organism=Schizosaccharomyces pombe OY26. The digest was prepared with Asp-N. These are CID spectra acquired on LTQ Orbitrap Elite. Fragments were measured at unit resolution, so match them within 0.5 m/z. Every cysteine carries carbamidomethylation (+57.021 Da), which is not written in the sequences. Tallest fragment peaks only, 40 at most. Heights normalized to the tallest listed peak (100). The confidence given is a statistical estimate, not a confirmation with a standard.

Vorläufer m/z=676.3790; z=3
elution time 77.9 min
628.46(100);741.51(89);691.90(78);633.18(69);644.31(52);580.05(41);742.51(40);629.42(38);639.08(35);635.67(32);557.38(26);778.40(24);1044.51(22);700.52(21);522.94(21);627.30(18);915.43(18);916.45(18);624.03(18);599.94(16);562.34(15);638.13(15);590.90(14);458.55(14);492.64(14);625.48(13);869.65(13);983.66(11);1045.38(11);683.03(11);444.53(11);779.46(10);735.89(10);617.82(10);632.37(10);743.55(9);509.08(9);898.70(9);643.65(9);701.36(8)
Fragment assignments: y9(2+) or y13-H2O(3+) = 492.64, b8(2+) = 522.94, y5 = 557.38, b9(2+) = 580.05, y11(2+) = 625.48, y6 = 628.46, y6 13C = 629.42, b10(2+) = 644.31, b11(2+) = 700.52, b12(2+) = 735.89, y7 = 741.51, y7 13C = 742.51, b6 = 778.40, b6 13C = 779.46, y8 = 869.65, b7 = 915.43, y9 = 983.66, b8 = 1044.51, b8 13C = 1045.38
Proposed peptides:
1. DVYRLMHENKIAGRIVL: very high
Modifications: none
Mass error: +0.3 ppm
Explained intensity: 57%
From protein: Alcohol dehydrogenase (adh1, P00332)
Residues: 330-346
Precursor neutral mass: 2026.115 Da